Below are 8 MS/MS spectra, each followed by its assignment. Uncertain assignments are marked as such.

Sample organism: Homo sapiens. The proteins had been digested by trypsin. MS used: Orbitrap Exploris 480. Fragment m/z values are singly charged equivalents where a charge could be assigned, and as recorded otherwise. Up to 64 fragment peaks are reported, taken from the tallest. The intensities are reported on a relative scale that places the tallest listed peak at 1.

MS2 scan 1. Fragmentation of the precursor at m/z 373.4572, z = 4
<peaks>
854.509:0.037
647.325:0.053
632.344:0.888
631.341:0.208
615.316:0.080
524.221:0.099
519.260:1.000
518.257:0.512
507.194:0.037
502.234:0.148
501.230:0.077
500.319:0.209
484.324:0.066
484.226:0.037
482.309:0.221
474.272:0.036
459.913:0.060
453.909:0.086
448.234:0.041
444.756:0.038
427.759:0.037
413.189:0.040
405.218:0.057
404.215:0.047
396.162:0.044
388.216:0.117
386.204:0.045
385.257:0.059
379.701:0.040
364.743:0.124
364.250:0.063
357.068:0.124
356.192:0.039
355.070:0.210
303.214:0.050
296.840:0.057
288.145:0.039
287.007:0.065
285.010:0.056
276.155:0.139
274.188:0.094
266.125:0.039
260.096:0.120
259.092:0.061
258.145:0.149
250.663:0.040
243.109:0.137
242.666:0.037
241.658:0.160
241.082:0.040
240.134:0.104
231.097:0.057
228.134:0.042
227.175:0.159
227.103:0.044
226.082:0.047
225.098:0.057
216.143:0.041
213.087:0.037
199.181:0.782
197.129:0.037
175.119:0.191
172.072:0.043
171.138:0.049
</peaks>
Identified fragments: [(175.119, "y_1"), (274.188, "y_2"), (500.319, "y_4"), (250.663, "y_4^2"), (854.509, "y_7"), (427.759, "y_7^2"), (459.913, "y_12^3"), (482.309, "y_4-H2O")]
Top candidate: LGNSHQPEKP(ox)LVR
Confidence in the match: 35%

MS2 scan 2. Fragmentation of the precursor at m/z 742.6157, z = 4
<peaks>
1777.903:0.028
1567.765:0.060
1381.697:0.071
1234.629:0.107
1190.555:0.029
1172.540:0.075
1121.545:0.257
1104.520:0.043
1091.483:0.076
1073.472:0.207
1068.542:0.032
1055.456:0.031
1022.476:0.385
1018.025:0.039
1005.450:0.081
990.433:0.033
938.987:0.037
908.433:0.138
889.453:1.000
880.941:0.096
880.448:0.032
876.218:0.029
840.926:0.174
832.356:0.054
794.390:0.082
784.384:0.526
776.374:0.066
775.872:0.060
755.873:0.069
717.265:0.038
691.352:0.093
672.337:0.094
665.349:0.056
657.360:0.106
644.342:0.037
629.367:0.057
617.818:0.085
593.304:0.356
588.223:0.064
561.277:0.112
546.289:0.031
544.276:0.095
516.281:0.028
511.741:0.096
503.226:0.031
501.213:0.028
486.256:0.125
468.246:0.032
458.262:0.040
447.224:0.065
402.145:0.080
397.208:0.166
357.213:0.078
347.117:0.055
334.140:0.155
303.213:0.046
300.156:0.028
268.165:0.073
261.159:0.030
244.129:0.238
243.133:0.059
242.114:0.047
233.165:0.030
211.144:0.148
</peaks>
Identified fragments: [(303.213, "y_2"), (665.349, "y_6"), (794.390, "y_7"), (908.433, "y_8"), (1022.476, "y_9"), (511.741, "y_9^2"), (1121.545, "y_10"), (561.277, "y_10^2"), (1234.629, "y_11"), (617.818, "y_11^2"), (1381.697, "y_12"), (691.352, "y_12^2"), (755.873, "y_13^2"), (1567.765, "y_14"), (784.384, "y_14^2"), (840.926, "y_15^2"), (1777.903, "y_16"), (889.453, "y_16^2"), (593.304, "y_16^3"), (938.987, "y_17^2"), (1018.025, "y_19^2"), (1068.542, "y_20^2"), (244.129, "b_3"), (357.213, "b_4"), (486.256, "b_5"), (672.337, "b_6"), (990.433, "b_9"), (1091.483, "b_10"), (1190.555, "b_11"), (776.374, "y_7-H2O"), (1005.450, "y_9-NH3"), (503.226, "y_9-NH3^2"), (1104.520, "y_10-NH3"), (775.872, "y_14-NH3^2"), (880.448, "y_16-H2O^2"), (880.941, "y_16-NH3^2"), (468.246, "b_5-H2O"), (1073.472, "b_10-H2O"), (1172.540, "b_11-H2O"), (458.262, "a_5"), (644.342, "a_6"), (211.144, "int(PI)"), (233.165, "int(FL-CO)"), (243.133, "int(LE)"), (261.159, "int(FL)"), (268.165, "int(PIG)"), (300.156, "int(IGE)"), (334.140, "int(GEF)"), (347.117, "int(WC(cam))"), (397.208, "int(PIGE)"), (447.224, "int(IGEF)"), (544.276, "int(PIGEF)"), (657.360, "int(PIGEFL)")]
Top candidate: SGVLEWC(cam)TGTVPIGEFLVNNED(-h2o)GAHKR
Confidence in the match: 75%
Next best: SGVLEWC(cam)TGTVPIGEFLVNNE(-h2o)DGAHKR (confidence 5%)
Localization is not certain.

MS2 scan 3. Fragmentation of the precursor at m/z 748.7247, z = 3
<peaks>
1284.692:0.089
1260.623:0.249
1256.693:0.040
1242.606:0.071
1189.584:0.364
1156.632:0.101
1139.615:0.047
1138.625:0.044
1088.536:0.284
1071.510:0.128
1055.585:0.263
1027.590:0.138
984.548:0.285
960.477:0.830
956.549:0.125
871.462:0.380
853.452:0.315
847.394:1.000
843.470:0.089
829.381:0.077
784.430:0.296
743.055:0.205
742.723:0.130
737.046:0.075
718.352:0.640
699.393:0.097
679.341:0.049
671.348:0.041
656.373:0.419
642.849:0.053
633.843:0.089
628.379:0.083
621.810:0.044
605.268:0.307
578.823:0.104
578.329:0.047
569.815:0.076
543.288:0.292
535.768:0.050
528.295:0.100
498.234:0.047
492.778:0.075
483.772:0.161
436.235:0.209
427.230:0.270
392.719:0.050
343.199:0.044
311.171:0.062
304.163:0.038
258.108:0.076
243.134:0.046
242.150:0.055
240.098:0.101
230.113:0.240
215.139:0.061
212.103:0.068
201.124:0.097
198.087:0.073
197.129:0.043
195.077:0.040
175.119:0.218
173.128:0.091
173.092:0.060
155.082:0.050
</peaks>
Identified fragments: [(175.119, "y_1"), (304.163, "y_2"), (605.268, "y_5"), (718.352, "y_6"), (847.394, "y_7"), (960.477, "y_8"), (1088.536, "y_9"), (1189.584, "y_10"), (1260.623, "y_11"), (543.288, "b_5"), (656.373, "b_6"), (784.430, "b_7"), (392.719, "b_7^2"), (871.462, "b_8"), (436.235, "b_8^2"), (984.548, "b_9"), (492.778, "b_9^2"), (1055.585, "b_10"), (528.295, "b_10^2"), (1156.632, "b_11"), (578.823, "b_11^2"), (1284.692, "b_12"), (642.849, "b_12^2"), (699.393, "b_13^2"), (829.381, "y_7-H2O"), (1071.510, "y_9-NH3"), (535.768, "y_9-H2O^2"), (1242.606, "y_11-H2O"), (621.810, "y_11-H2O^2"), (853.452, "b_8-H2O"), (427.230, "b_8-H2O^2"), (483.772, "b_9-H2O^2"), (1138.625, "b_11-H2O"), (1139.615, "b_11-NH3"), (569.815, "b_11-H2O^2"), (633.843, "b_12-H2O^2"), (628.379, "a_6"), (843.470, "a_8"), (956.549, "a_9"), (1027.590, "a_10"), (1256.693, "a_12"), (742.723, "precursor-H2O^3"), (743.055, "precursor-NH3^3"), (155.082, "int(AT-H2O)"), (173.092, "int(AT)"), (173.128, "int(SL-CO)"), (201.124, "int(SL)"), (212.103, "int(TQ-H2O)"), (215.139, "int(LE-CO)"), (230.113, "int(TQ)"), (242.150, "int(IQ)"), (243.134, "int(LE)"), (343.199, "int(TQL)")]
Top candidate: ARDSLIQSLATQLELD(-h2o)GFER
Confidence in the match: 65%
Next best: ARDSLIQSLATQLELDGFE(-h2o)R (confidence 20%)
Localization is not certain.

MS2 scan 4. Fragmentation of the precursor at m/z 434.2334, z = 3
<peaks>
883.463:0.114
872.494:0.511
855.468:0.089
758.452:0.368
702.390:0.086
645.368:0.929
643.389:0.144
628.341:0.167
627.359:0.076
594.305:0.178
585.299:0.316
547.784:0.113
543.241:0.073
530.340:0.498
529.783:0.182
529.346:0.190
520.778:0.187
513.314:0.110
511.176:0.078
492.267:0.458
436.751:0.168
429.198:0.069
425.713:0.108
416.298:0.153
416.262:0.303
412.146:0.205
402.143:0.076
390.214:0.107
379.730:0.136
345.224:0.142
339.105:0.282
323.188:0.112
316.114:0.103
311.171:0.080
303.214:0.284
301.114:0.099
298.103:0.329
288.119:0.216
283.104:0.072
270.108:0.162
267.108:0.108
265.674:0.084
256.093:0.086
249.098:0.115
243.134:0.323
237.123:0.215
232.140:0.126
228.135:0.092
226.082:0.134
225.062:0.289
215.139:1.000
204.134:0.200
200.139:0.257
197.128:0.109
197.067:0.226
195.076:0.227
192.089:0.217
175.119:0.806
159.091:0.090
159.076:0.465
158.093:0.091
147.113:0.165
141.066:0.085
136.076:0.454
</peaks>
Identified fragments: [(175.119, "y_1"), (303.214, "y_2"), (416.298, "y_3"), (530.340, "y_4"), (265.674, "y_4^2"), (645.368, "y_5"), (323.188, "y_5^2"), (758.452, "y_6"), (379.730, "y_6^2"), (872.494, "y_7"), (436.751, "y_7^2"), (529.783, "y_8^2"), (594.305, "y_9^2"), (243.134, "b_2"), (429.198, "b_3"), (543.241, "b_4"), (158.093, "y_1-NH3"), (200.139, "y_3-NH3^2"), (513.314, "y_4-NH3"), (627.359, "y_5-H2O"), (628.341, "y_5-NH3"), (855.468, "y_7-NH3"), (520.778, "y_8-H2O^2"), (585.299, "y_9-H2O^2"), (215.139, "a_2"), (228.135, "int(NI)"), (283.104, "int(E(cam)N-H2O)"), (288.119, "int(EE(cam)-CO)"), (298.103, "int(EE(cam)-H2O)"), (301.114, "int(E(cam)N)"), (316.114, "int(EE(cam))")]
Top candidate: LEE(cam)NIDNIKR
Confidence in the match: 90%
Precursor mass error: +0.1 ppm
Cleavages seen: 9 of 9

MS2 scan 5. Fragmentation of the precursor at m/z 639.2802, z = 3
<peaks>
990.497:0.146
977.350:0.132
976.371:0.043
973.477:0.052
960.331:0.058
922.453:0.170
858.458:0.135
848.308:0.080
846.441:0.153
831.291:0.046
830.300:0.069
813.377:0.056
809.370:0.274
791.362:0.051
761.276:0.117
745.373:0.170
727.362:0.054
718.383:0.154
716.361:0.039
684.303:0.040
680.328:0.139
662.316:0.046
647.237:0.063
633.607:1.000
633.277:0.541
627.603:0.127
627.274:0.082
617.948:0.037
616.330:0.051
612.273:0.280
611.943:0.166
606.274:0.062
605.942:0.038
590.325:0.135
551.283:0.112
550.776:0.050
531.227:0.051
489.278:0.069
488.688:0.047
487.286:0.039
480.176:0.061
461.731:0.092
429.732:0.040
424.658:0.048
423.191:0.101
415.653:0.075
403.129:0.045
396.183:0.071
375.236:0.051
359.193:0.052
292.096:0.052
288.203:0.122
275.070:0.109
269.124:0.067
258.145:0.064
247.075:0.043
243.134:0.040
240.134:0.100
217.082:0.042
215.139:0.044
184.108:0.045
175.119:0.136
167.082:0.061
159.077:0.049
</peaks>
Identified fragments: [(423.191, "y_3"), (551.283, "y_4"), (680.328, "y_5"), (809.370, "y_6"), (922.453, "y_7"), (461.731, "y_7^2"), (684.303, "y_11^2"), (292.096, "b_2"), (258.145, "y_2-H2O"), (359.193, "y_3-CH4SO"), (487.286, "y_4-CH4SO"), (616.330, "y_5-CH4SO"), (662.316, "y_5-H2O"), (745.373, "y_6-CH4SO"), (791.362, "y_6-H2O"), (396.183, "y_6-H2O^2"), (858.458, "y_7-CH4SO"), (429.732, "y_7-CH4SO^2"), (275.070, "b_2-NH3"), (403.129, "b_3-H2O"), (531.227, "b_4-H2O"), (647.237, "b_5-NH3"), (761.276, "b_6-NH3"), (848.308, "b_7-NH3"), (424.658, "b_7-NH3^2"), (976.371, "b_8-H2O"), (977.350, "b_8-NH3"), (488.688, "b_8-H2O^2"), (617.948, "precursor-CH4SO^3"), (633.277, "precursor-H2O^3"), (633.607, "precursor-NH3^3"), (215.139, "int(EL-CO)"), (217.082, "int(SE)"), (243.134, "int(EL)")]
Top candidate: QM(diox)EKDNSELEEKM(ox)EK
Confidence in the match: 90%
Precursor mass error: +0.1 ppm
Cleavages seen: 7 of 14

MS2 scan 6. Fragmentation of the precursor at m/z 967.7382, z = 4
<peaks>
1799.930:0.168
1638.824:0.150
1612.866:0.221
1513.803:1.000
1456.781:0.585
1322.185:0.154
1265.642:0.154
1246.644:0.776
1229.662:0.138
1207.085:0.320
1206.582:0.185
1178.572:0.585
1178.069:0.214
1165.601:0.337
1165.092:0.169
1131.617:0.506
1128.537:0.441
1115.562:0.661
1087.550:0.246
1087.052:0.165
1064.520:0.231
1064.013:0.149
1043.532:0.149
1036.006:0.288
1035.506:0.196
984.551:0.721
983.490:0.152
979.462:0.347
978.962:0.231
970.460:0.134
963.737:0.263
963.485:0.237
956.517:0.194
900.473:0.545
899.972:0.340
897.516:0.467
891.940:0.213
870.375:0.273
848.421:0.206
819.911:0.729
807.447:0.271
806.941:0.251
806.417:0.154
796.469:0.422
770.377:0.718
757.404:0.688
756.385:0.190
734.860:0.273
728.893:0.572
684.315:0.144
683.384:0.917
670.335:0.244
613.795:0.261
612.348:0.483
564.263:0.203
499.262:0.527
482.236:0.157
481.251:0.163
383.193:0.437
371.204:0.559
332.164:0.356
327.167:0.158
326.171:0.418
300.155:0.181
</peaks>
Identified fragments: [(371.204, "y_3"), (499.262, "y_4"), (612.348, "y_5"), (683.384, "y_6"), (796.469, "y_7"), (897.516, "y_8"), (984.551, "y_9"), (1131.617, "y_10"), (1246.644, "y_11"), (1456.781, "y_13"), (728.893, "y_13^2"), (1513.803, "y_14"), (757.404, "y_14^2"), (1612.866, "y_15"), (806.941, "y_15^2"), (899.972, "y_17^2"), (956.517, "y_18^2"), (1043.532, "y_19^2"), (1087.052, "y_20^2"), (1115.562, "y_21^2"), (1165.092, "y_22^2"), (332.164, "b_3"), (684.315, "b_6"), (870.375, "b_8"), (564.263, "b_10^2"), (613.795, "b_11^2"), (670.335, "b_12^2"), (734.860, "b_13^2"), (770.377, "b_14^2"), (1638.824, "b_15"), (819.911, "b_15^2"), (848.421, "b_16^2"), (891.940, "b_17^2"), (978.962, "b_18^2"), (1035.506, "b_19^2"), (1064.013, "b_20^2"), (1128.537, "b_21^2"), (1178.069, "b_22^2"), (1206.582, "b_23^2"), (481.251, "y_4-H2O"), (482.236, "y_4-NH3"), (963.485, "precursor-NH3^4"), (300.155, "int(EAV)"), (326.171, "int(PID)"), (383.193, "int(EVGP)"), (807.447, "y_15^2 M+1"), (900.473, "y_17^2 M+1"), (963.737, "precursor-NH3^4 M+1"), (979.462, "b_18^2 M+1"), (1036.006, "b_19^2 M+1"), (1064.520, "b_20^2 M+1"), (1087.550, "y_20^2 M+1"), (1165.601, "y_22^2 M+1"), (1178.572, "b_22^2 M+1"), (1207.085, "b_23^2 M+1")]
Top candidate: M(ox)AINHTGEKEVLEAVGSC(pam)LGEVGPIDFSTIAIQHSK
Confidence in the match: 80%
Next best: MAINH(ox)TGEKEVLEAVGSC(pam)LGEVGPIDFSTIAIQHSK (confidence 10%)
Localization is not certain.

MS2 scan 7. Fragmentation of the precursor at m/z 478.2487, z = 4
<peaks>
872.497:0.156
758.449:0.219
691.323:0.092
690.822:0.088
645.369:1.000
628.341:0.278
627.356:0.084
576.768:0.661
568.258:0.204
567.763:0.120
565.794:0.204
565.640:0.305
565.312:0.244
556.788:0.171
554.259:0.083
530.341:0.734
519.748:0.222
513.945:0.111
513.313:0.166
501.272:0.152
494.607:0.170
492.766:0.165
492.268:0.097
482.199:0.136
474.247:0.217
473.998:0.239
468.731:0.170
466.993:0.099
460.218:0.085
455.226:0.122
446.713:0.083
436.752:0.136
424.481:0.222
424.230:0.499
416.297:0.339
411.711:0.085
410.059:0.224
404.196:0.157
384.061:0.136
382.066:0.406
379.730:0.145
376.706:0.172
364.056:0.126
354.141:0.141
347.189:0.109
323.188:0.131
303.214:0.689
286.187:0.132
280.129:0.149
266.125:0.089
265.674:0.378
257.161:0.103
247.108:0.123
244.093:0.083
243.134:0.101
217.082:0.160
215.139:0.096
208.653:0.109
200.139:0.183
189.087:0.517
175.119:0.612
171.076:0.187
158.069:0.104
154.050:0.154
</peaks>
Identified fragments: [(175.119, "y_1"), (303.214, "y_2"), (416.297, "y_3"), (208.653, "y_3^2"), (530.341, "y_4"), (265.674, "y_4^2"), (645.369, "y_5"), (323.188, "y_5^2"), (758.449, "y_6"), (379.730, "y_6^2"), (872.497, "y_7"), (436.752, "y_7^2"), (501.272, "y_8^2"), (565.794, "y_9^2"), (424.230, "y_13^4"), (217.082, "b_2"), (354.141, "b_3"), (482.199, "b_4"), (455.226, "b_7^2"), (519.748, "b_8^2"), (576.768, "b_9^2"), (690.822, "b_11^2"), (286.187, "y_2-NH3"), (200.139, "y_3-NH3^2"), (513.313, "y_4-NH3"), (257.161, "y_4-NH3^2"), (627.356, "y_5-H2O"), (628.341, "y_5-NH3"), (492.268, "y_8-H2O^2"), (556.788, "y_9-H2O^2"), (446.713, "b_7-NH3^2"), (567.763, "b_9-H2O^2"), (568.258, "b_9-NH3^2"), (189.087, "a_2"), (215.139, "int(LE-CO)"), (243.134, "int(LE)"), (244.093, "int(EN)"), (266.125, "int(HQ)"), (424.481, "y_13^4 M+1"), (691.323, "b_11^2 M+1")]
Top candidate: SEHQK(cam)LEENIDNIKR
Confidence in the match: 70%

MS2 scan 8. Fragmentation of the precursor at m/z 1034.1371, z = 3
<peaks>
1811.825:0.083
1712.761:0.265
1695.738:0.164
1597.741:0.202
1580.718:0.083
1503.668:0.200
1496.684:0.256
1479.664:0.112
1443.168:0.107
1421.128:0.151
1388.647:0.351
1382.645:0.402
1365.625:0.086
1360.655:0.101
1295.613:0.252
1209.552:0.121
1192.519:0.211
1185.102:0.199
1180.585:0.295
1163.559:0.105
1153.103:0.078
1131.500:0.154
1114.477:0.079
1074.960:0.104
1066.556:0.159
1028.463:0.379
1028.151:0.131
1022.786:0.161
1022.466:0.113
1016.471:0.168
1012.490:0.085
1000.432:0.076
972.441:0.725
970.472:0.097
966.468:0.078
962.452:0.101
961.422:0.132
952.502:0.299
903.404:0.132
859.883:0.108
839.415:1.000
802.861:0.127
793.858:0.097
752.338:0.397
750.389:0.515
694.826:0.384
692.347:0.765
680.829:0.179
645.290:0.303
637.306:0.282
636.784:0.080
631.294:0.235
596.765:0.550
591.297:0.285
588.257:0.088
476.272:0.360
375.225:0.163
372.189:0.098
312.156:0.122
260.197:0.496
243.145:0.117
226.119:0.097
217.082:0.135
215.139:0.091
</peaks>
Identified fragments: [(260.197, "y_2"), (375.225, "y_3"), (476.272, "y_4"), (591.297, "y_5"), (692.347, "y_6"), (839.415, "y_7"), (952.502, "y_8"), (1180.585, "y_10"), (1295.613, "y_11"), (1382.645, "y_12"), (1496.684, "y_13"), (1597.741, "y_14"), (1712.761, "y_15"), (1811.825, "y_16"), (243.145, "b_2"), (372.189, "b_3"), (637.306, "b_5"), (750.389, "b_6"), (966.468, "b_8"), (1192.519, "b_10"), (596.765, "b_10^2"), (645.290, "b_11^2"), (1388.647, "b_12"), (694.826, "b_12^2"), (1503.668, "b_13"), (752.338, "b_13^2"), (802.861, "b_14^2"), (859.883, "b_15^2"), (903.404, "b_16^2"), (1074.960, "b_19^2"), (1131.500, "b_20^2"), (1163.559, "y_10-NH3"), (1365.625, "y_12-NH3"), (1479.664, "y_13-NH3"), (1580.718, "y_14-NH3"), (1695.738, "y_15-NH3"), (226.119, "b_2-NH3"), (588.257, "b_10-NH3^2"), (636.784, "b_11-NH3^2"), (793.858, "b_14-H2O^2"), (1360.655, "a_12"), (1028.463, "precursor-NH3^3"), (217.082, "int(SE)"), (312.156, "int(PVD)")]
Top candidate: NKEQHLSEN(-nh3)EPVDTNSDNNLFTDTDLK
Confidence in the match: 70%